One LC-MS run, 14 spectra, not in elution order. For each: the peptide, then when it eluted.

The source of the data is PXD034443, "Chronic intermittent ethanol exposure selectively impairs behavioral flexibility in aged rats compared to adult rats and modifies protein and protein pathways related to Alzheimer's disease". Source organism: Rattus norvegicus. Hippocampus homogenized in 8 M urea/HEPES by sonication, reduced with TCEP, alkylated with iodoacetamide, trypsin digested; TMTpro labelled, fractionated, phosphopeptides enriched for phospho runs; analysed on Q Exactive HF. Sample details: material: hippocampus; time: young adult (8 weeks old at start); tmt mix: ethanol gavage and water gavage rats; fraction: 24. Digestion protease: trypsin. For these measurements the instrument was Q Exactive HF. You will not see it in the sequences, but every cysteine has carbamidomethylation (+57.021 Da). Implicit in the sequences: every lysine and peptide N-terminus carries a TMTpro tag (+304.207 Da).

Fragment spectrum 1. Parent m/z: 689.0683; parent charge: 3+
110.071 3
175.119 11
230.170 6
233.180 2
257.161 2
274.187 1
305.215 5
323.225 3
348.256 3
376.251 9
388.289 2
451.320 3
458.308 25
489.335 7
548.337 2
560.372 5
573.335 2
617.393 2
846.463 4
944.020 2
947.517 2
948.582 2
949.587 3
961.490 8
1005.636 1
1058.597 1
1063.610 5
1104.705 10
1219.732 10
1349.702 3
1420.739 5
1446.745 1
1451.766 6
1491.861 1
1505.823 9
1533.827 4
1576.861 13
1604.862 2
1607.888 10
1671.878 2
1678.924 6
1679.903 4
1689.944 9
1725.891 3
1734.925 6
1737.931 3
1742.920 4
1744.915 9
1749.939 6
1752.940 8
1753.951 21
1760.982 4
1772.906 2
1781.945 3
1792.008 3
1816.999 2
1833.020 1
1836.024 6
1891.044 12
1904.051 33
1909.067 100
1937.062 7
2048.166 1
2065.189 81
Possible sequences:
#1 AIAGNDDVKDAIVR, 99%
Explained peaks: 2065.189: p+ | 458.308: y4+ | 1576.861: y12+ | 175.119: y1+ | 1607.888: b10+ | 1104.705: y7+ | 1219.732: y8+ | 376.251: b1+ | 1505.823: y11+ | 1689.944: y13+ | 961.490: b7+ | 489.335: b2+ | 1678.924: b11+ | 560.372: b3+ | 305.215: intact tag | 846.463: b6+ | 1792.008: b12+ | 348.256: a1+ | 573.335: y5+ | 257.161: y2-NH3+ | 617.393: b4+ | 1005.636: y6+ | 274.187: y2+
tR = 55.1 min

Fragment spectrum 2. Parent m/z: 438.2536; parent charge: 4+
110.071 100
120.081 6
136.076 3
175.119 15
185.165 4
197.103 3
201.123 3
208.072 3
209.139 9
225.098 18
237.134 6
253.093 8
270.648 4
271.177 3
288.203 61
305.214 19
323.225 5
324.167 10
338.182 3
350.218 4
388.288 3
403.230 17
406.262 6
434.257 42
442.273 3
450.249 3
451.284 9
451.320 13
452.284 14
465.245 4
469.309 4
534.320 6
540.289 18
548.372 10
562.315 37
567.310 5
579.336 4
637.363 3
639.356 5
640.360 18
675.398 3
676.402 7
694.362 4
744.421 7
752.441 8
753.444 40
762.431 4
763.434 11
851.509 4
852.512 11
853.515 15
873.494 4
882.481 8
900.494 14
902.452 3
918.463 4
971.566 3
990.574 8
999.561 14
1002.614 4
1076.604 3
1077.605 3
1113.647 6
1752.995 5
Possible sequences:
#1 EQLSHVLVHDIR, 99%
Explained peaks: 110.071: Imm-H | 288.203: y2+ | 434.257: b1+ | 562.315: b2+ | 305.214: intact tag | 540.289: y4+ | 225.098: internal SH | 403.230: y3+ | 175.119: y1+ | 324.167: internal SHV | 209.139: internal HV-CO | 752.441: y6+ | 253.093: internal HD | 744.421: b4-H2O+ | 534.320: a2+ | 237.134: internal HV | 406.262: a1+ | 639.356: y5+ | 762.431: b4+ | 270.648: y4++ | 851.509: y7+ | 465.245: internal LVHD | 350.218: internal HVL | 675.398: b3+ | 450.249: b5++ | 197.103: internal SH-CO | 271.177: y2-NH3+ | 201.123: internal LS | 338.182: internal LSH
tR = 45.6 min

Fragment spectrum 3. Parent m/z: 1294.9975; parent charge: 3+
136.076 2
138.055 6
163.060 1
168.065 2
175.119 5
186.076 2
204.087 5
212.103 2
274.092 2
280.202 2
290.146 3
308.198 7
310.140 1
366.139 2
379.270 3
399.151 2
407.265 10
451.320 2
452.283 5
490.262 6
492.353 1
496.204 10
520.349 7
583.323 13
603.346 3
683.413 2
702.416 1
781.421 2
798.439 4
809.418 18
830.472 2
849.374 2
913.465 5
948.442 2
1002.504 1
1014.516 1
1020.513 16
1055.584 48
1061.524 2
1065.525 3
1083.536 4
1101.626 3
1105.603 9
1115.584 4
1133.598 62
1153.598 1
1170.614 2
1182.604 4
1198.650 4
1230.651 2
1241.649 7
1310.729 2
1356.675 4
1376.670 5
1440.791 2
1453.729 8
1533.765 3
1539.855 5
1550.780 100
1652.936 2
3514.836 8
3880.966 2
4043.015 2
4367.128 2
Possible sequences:
#1 FMPEPNLPPLVLYDDTSVPPDADPQQVISIDR, 99%
Explained peaks: 1550.780: y14+ | 1133.598: b7+ | 1055.584: y9+ | 809.418: b4+ | 1020.513: b6+ | 583.323: b2+ | 496.204: internal PPDAD | 407.265: internal PPLV | 1105.603: a7+ | 1453.729: y13+ | 1241.649: y11+ | 520.349: internal PPLVL | 308.198: internal LPP | 490.262: y4+ | 452.283: b1+ | 175.119: y1+ | 1539.855: b11+ | 1115.584: b7-H2O+ | 1356.675: y12+ | 290.146: y2+ | 603.346: y5+ | 1533.765: y14-NH3+ | 1170.614: y10+ | 399.151: internal PDAD | 1230.651: b8+ | 1440.791: b10+ | 136.076: Imm-Y | 830.472: y7+ | 1652.936: b12+ | 683.413: internal PPLVLY | 781.421: a4+ | 212.103: internal PN | 702.416: y6+ | 310.140: internal PPD | 1002.504: b6-H2O+
tR = 103.8 min

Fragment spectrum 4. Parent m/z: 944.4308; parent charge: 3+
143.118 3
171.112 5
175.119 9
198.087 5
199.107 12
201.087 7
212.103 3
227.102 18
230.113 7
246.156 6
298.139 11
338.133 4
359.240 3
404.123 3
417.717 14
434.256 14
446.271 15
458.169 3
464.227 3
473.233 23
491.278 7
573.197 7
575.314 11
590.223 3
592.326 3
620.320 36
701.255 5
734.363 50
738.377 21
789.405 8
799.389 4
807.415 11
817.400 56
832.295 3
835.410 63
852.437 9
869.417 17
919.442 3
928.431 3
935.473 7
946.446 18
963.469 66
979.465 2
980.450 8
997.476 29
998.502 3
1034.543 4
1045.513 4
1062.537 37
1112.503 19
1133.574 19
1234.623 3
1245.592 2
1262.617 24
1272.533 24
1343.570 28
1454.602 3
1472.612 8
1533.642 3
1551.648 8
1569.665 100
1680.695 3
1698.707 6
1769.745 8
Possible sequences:
#1 EGENTQVAEPEACDQMYESLAR, 99%
Explained peaks: 1569.665: y13+ | 963.469: b6+ | 835.410: b5+ | 817.400: b5-H2O+ | 734.363: b4+ | 1062.537: b7+ | 620.320: b3+ | 997.476: y8+ | 1343.570: y11+ | 1262.617: b9+ | 1272.533: y10+ | 738.377: y6+ | 1112.503: y9+ | 1133.574: b8+ | 227.102: internal EP | 946.446: b6-NH3+ | 869.417: y7+ | 446.271: y4+ | 434.256: b1+ | 199.107: internal EP-CO | 298.139: internal AEP | 807.415: a5+ | 575.314: y5+ | 175.119: y1+ | 1472.612: y12+ | 1551.648: y13-H2O+ | 1769.745: y15+ | 980.450: y8-NH3+ | 230.113: internal TQ | 935.473: a6+ | 573.197: internal PEACD | 491.278: b2+ | 201.087: internal AE | 1698.707: y14+ | 246.156: y2+ | 171.112: internal VA | 701.255: internal PEACDQ | 1045.513: b7-NH3+ | 1034.543: a7+ | 359.240: y3+ | 212.103: internal TQ-H2O | 458.169: internal PEAC | 1234.623: a9+ | 592.326: a3+ | 1454.602: y12-H2O+ | 143.118: internal VA-CO | 404.123: internal CDQ | 1680.695: y14-H2O+ | 1245.592: b9-NH3+ | 979.465: y8-H2O+
tR = 62.2 min

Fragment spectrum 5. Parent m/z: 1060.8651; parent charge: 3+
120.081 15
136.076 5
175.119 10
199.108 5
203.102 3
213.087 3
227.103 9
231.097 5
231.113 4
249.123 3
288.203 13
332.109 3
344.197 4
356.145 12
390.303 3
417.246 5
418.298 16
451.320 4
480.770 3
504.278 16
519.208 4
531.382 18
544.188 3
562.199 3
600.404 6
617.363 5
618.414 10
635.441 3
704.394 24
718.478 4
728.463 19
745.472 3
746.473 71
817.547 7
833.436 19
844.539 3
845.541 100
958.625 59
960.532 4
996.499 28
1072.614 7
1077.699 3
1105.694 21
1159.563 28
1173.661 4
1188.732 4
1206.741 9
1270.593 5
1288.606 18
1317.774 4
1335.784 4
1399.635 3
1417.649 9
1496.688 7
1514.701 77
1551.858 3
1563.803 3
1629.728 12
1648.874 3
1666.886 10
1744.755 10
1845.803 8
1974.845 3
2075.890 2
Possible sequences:
#1 ILSQVLFTETDDPEEYYESLSELR, 99%
Explained peaks: 845.541: b5+ | 1514.701: y12+ | 746.473: b4+ | 958.625: b6+ | 996.499: y8+ | 1159.563: y9+ | 704.394: y6+ | 1105.694: b7+ | 833.436: y7+ | 728.463: b4-H2O+ | 531.382: b2+ | 1288.606: y10+ | 418.298: b1+ | 504.278: y4+ | 120.081: Imm-F | 288.203: y2+ | 356.145: internal PEE | 1629.728: y13+ | 618.414: b3+ | 175.119: y1+ | 1666.886: b12+ | 1744.755: y14+ | 227.103: internal PE | 1206.741: b8+ | 1417.649: y11+ | 1845.803: y15+ | 1496.688: y12-H2O+ | 817.547: a5+ | 600.404: b3-H2O+ | 617.363: y5+ | 231.097: internal TE | 136.076: Imm-Y | 417.246: y3+ | 199.108: internal PE-CO | 1270.593: y10-H2O+ | 231.113: internal FT-H2O | 1188.732: b8-H2O+ | 718.478: a4+ | 1335.784: b9+ | 1317.774: b9-H2O+ | 519.208: internal PEEY | 1077.699: a7+ | 1648.874: b12-H2O+ | 213.087: internal DP | 1551.858: b11+ | 390.303: a1+ | 1974.845: y16+ | 1399.635: y11-H2O+ | 249.123: internal FT | 332.109: internal TDD | 203.102: internal TE-CO | 2075.890: y17+
tR = 103.8 min

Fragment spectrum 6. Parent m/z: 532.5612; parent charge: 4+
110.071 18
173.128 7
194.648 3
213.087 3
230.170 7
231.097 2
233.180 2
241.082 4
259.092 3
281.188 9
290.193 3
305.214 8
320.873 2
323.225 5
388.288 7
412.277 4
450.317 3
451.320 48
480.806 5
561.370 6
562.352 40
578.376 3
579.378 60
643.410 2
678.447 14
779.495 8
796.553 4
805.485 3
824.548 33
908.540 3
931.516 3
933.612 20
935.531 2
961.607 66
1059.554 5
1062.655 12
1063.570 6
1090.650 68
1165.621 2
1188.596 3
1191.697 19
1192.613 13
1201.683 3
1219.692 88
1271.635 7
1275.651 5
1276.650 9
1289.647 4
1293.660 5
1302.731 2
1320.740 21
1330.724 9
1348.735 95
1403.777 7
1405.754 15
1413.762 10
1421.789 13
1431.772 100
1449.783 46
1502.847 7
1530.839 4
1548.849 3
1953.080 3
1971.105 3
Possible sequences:
#1 SKHEEETVQK, 99%
Explained peaks: 1431.772: b7-H2O+ | 1348.735: b6+ | 1219.692: b5+ | 1090.650: b4+ | 961.607: b3+ | 579.378: y2+ | 451.320: y1+ | 1449.783: b7+ | 562.352: y2-NH3+ | 824.548: b2+ | 1320.740: a6+ | 933.612: a3+ | 1191.697: a5+ | 110.071: Imm-H | 678.447: y3+ | 1421.789: a7+ | 1062.655: a4+ | 1330.724: b6-H2O+ | 305.214: intact tag | 779.495: y4+ | 561.370: y2-H2O+ | 796.553: a2+ | 1530.839: b8-H2O+ | 241.082: internal EE-H2O | 290.193: y2++ | 213.087: internal ET-H2O | 1201.683: b5-H2O+ | 1548.849: b8+ | 259.092: internal EE | 908.540: y5+ | 231.097: internal ET
tR = 26.7 min

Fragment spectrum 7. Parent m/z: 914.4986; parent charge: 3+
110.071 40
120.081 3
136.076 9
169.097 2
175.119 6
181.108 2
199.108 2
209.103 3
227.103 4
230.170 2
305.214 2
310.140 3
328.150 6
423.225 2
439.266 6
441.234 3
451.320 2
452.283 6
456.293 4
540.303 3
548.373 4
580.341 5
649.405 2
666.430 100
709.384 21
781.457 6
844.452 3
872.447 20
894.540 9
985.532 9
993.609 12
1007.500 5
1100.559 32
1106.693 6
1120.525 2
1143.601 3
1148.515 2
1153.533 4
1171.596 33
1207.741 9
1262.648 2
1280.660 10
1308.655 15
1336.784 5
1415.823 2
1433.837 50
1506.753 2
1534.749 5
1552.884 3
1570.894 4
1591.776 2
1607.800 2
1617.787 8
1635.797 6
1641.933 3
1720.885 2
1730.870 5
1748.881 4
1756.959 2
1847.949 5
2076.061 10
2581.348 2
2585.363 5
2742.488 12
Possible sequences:
#1 FQEYIDAHPETIVLDPLPAIR, 99%
Explained peaks: 666.430: y6+ | 1433.837: y13+ | 110.071: Imm-H | 1171.596: b7+ | 1100.559: b6+ | 709.384: b3+ | 872.447: b4+ | 1308.655: b8+ | 993.609: y9+ | 2076.061: b15+ | 1280.660: a8+ | 985.532: b5+ | 1207.741: y11+ | 894.540: y8+ | 136.076: Imm-Y | 1617.787: b11-H2O+ | 781.457: y7+ | 452.283: b1+ | 1635.797: b11+ | 175.119: y1+ | 1106.693: y10+ | 328.150: internal PET | 439.266: y4-NH3+ | 1847.949: b13+ | 1534.749: b10+ | 1730.870: b12-H2O+ | 580.341: b2+ | 1336.784: y12+ | 1748.881: b12+ | 456.293: y4+ | 1570.894: y14+ | 227.103: internal PE | 209.103: internal AH | 441.234: internal PETI | 1552.884: y14-H2O+ | 1143.601: b17++ | 120.081: Imm-F | 844.452: a4+ | 310.140: internal PET-H2O | 1641.933: y15+ | 540.303: internal PETIV | 649.405: y6-NH3+ | 181.108: internal AH-CO | 1756.959: y16+ | 423.225: internal DPLP | 1720.885: a12+ | 1506.753: a10+ | 305.214: intact tag | 1607.800: a11+ | 1415.823: y13-H2O+ | 199.108: internal PE-CO | 169.097: internal PA
tR = 93.2 min

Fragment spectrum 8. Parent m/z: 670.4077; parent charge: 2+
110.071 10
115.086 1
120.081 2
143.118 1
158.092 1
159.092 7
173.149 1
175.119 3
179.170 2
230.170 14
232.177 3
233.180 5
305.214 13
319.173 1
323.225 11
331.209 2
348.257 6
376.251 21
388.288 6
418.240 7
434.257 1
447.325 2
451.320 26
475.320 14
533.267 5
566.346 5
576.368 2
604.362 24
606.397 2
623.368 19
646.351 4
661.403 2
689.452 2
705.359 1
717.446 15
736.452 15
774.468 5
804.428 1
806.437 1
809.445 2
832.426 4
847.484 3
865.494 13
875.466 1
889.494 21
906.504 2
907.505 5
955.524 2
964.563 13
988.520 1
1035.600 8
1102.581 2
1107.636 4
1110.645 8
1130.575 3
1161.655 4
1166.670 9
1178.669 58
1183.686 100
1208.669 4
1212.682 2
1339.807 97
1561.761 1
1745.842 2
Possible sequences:
#1 AVELGDK, 99%
Explained peaks: 1339.807: p+ | 451.320: y1+ | 604.362: b3+ | 376.251: b1+ | 889.494: b6+ | 623.368: y3+ | 736.452: y4+ | 717.446: b4+ | 475.320: b2+ | 865.494: y5+ | 305.214: intact tag | 964.563: y6+ | 348.257: a1+ | 774.468: b5+ | 566.346: y2+ | 847.484: y5-H2O+ | 576.368: a3+ | 447.325: a2+ | 689.452: a4+ | 661.403: p-H2O++
Probable second peptide in the scan: VASEQSSHPTCTVGVWIDVGSR, 4+, precursor 669.84. Ions: 175.119: y1+ | 319.173: y3+ | 418.240: y4+ | 533.267: y5+ | 646.351: y6+ | 832.426: y7+ | 988.520: y9+ | 1130.575: b8+ | 1745.842: b14+
tR = 49.5 min

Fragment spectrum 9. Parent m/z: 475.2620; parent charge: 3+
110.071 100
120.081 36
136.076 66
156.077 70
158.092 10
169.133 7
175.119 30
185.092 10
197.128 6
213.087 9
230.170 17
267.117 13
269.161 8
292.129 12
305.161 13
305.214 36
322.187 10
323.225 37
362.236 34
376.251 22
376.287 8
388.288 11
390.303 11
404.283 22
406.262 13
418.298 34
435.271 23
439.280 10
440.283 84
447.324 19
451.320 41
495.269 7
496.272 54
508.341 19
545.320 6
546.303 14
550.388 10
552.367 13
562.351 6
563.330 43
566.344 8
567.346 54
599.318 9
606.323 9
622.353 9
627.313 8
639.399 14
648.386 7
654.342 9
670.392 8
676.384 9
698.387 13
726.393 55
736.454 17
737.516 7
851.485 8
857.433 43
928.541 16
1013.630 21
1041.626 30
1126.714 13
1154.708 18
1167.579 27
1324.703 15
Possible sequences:
#1 VYMYQLFR, 99%
Explained peaks: 136.076: Imm-Y | 726.393: y5+ | 567.346: b2+ | 563.330: y4+ | 857.433: y6+ | 305.214: intact tag | 120.081: Imm-F | 175.119: y1+ | 435.271: y3+ | 404.283: b1+ | 546.303: y4-NH3+ | 305.161: y2-NH3+ | 698.387: b3+ | 322.187: y2+ | 158.092: y1-NH3+ | 376.287: a1+ | 670.392: a3+ | 545.320: y4-H2O+
tR = 57.6 min

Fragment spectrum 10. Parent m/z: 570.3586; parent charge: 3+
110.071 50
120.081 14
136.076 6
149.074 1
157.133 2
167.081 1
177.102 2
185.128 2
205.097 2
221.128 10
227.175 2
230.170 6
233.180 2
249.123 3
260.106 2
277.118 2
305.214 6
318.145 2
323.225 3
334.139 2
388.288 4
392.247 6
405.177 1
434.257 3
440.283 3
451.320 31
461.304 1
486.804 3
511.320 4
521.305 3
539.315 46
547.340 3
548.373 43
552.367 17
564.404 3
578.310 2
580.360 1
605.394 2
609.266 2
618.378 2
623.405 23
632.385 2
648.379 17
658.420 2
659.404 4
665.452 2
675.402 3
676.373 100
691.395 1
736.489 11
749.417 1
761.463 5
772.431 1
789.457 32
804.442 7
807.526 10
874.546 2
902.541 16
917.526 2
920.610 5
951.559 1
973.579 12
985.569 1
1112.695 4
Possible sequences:
#1 SFHILAIATK, 99%
Explained peaks: 676.373: b3+ | 110.071: Imm-H | 539.315: b2+ | 789.457: b4+ | 451.320: y1+ | 623.405: y3+ | 552.367: y2+ | 648.379: a3+ | 902.541: b5+ | 120.081: Imm-F | 973.579: b6+ | 736.489: y4+ | 807.526: y5+ | 392.247: b1+ | 305.214: intact tag | 920.610: y6+ | 761.463: a4+ | 511.320: a2+ | 521.305: b2-H2O+ | 874.546: a5+ | 605.394: y3-H2O+ | 157.133: internal LA-CO | 185.128: internal LA | 227.175: internal IL
tR = 68.7 min

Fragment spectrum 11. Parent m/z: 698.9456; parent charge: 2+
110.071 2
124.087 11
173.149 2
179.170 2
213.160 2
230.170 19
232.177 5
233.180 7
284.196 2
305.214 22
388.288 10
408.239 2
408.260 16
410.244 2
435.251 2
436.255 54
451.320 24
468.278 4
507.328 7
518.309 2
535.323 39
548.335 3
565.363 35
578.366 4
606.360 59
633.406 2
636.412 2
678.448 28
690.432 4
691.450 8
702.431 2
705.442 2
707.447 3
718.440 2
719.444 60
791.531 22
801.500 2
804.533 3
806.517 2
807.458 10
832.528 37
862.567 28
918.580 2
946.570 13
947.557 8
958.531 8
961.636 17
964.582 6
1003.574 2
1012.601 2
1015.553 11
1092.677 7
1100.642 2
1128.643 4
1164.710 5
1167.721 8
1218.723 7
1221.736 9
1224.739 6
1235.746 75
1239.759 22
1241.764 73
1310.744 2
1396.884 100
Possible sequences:
#1 MVALLNK, 99%
Explained peaks: 1396.884: p+ | 719.444: b4+ | 606.360: b3+ | 436.255: b1+ | 535.323: b2+ | 832.528: b5+ | 565.363: y2+ | 678.448: y3+ | 862.567: y5+ | 451.320: y1+ | 305.214: intact tag | 791.531: y4+ | 961.636: y6+ | 408.260: a1+ | 946.570: b6+ | 691.450: a4+ | 507.328: a2+ | 578.366: a3+ | 690.432: p-NH3++ | 804.533: a5+ | 548.335: y2-NH3+ | 918.580: a6+ | 284.196: internal VAL
tR = 73.3 min

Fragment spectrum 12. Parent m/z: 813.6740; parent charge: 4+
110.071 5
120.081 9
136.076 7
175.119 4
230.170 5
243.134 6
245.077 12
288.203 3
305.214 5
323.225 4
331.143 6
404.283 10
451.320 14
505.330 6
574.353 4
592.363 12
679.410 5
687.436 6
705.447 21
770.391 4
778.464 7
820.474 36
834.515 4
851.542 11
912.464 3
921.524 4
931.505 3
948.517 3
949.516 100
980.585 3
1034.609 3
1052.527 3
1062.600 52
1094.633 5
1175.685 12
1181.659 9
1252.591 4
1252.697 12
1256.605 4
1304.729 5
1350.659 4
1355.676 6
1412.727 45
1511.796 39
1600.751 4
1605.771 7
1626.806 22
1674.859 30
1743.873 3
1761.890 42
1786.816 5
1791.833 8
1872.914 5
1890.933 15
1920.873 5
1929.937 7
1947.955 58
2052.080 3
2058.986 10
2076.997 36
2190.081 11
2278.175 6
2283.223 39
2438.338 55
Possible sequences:
#1 VTSLDELLEGESYVCASNEPFRK, 99%
Explained peaks: 949.516: b6+ | 1947.955: y14+ | 1062.600: b7+ | 1412.727: y9+ | 1761.890: y12+ | 1511.796: y10+ | 820.474: b5+ | 2076.997: y15+ | 1674.859: y11+ | 705.447: b4+ | 1890.933: y13+ | 451.320: y1+ | 1252.697: y8+ | 1175.685: b8+ | 592.363: b3+ | 245.077: internal DE | 851.542: y4+ | 2190.081: y16+ | 2058.986: y15-H2O+ | 404.283: b1+ | 1181.659: y7+ | 120.081: Imm-F | 136.076: Imm-Y | 1929.937: y14-H2O+ | 243.134: internal EL | 505.330: b2+ | 331.143: internal VCA | 687.436: b4-H2O+ | 305.214: intact tag | 1094.633: y6+ | 1304.729: b9+ | 1872.914: y13-H2O+ | 921.524: a6+ | 574.353: b3-H2O+ | 834.515: y4-NH3+ | 1743.873: y12-H2O+ | 931.505: b6-H2O+ | 1034.609: a7+ | 980.585: y5+
tR = 89.6 min

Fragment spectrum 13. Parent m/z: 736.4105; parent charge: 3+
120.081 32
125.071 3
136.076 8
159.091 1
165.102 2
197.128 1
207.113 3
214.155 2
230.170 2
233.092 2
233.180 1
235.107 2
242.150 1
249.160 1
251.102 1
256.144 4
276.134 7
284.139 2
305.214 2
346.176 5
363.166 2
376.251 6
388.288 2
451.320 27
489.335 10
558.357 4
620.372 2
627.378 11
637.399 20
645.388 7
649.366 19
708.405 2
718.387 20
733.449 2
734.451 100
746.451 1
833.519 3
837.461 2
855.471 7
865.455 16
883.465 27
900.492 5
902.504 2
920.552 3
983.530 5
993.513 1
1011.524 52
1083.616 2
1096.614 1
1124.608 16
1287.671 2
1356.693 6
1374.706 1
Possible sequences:
#1 ALCSFQIYSVPWK, 99%
Explained peaks: 734.451: y3+ | 1011.524: b6+ | 120.081: Imm-F | 883.465: b5+ | 451.320: y1+ | 718.387: b4-H2O+ | 637.399: y2+ | 649.366: b3+ | 865.455: b5-H2O+ | 1124.608: b7+ | 489.335: b2+ | 136.076: Imm-Y | 855.471: a5+ | 276.134: internal FQ | 376.251: b1+ | 1356.693: b9-H2O+ | 983.530: a6+ | 256.144: internal PW-CO | 833.519: y4+ | 207.113: internal SF-CO | 920.552: y5+ | 305.214: intact tag | 235.107: internal SF | 284.139: internal PW | 363.166: internal SFQ | 233.092: internal YS-H2O | 620.372: y2-NH3+ | 1287.671: b8+ | 1083.616: y6+ | 214.155: internal QI-CO | 159.091: Imm-W | 1374.706: b9+ | 197.128: internal VP | 242.150: internal QI | 1096.614: a7+ | 993.513: b6-H2O+ | 251.102: internal YS
tR = 93.2 min

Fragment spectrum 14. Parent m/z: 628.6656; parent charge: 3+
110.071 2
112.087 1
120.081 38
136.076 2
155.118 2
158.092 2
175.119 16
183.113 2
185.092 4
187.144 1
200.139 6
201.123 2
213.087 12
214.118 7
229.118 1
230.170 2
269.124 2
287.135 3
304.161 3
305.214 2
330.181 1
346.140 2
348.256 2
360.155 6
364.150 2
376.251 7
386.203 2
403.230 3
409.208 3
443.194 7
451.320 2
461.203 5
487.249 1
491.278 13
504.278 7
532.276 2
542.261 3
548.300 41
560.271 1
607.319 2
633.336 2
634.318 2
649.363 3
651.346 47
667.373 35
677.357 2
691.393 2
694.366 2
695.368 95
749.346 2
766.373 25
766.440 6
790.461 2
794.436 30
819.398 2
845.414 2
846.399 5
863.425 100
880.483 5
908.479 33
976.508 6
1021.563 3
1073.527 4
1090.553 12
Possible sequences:
#1 ADGFVNLPDFTVER, 99%
Explained peaks: 863.425: y7+ | 695.368: b4+ | 651.346: y5+ | 548.300: b3+ | 120.081: Imm-F | 667.373: a4+ | 908.479: b6+ | 794.436: b5+ | 766.373: y6+ | 175.119: y1+ | 491.278: b2+ | 1090.553: y9+ | 213.087: internal PD | 504.278: y4+ | 376.251: b1+ | 214.118: internal VN | 766.440: a5+ | 976.508: y8+ | 360.155: internal PDF | 880.483: a6+ | 461.203: internal PDFT | 846.399: y7-NH3+ | 185.092: internal PD-CO | 1073.527: y9-NH3+ | 403.230: y3+ | 1021.563: b7+ | 287.135: y2-NH3+ | 304.161: y2+ | 845.414: y7-H2O+ | 348.256: a1+ | 677.357: b4-H2O+ | 305.214: intact tag | 749.346: y6-NH3+ | 346.140: internal DFT-H2O | 158.092: y1-NH3+ | 386.203: y3-NH3+ | 183.113: internal TV-H2O | 201.123: internal TV | 634.318: y5-NH3+ | 633.336: y5-H2O+ | 364.150: internal DFT | 229.118: internal VE | 487.249: y4-NH3+ | 560.271: internal PDFTV | 112.087: Imm-R-NH3
tR = 86.8 min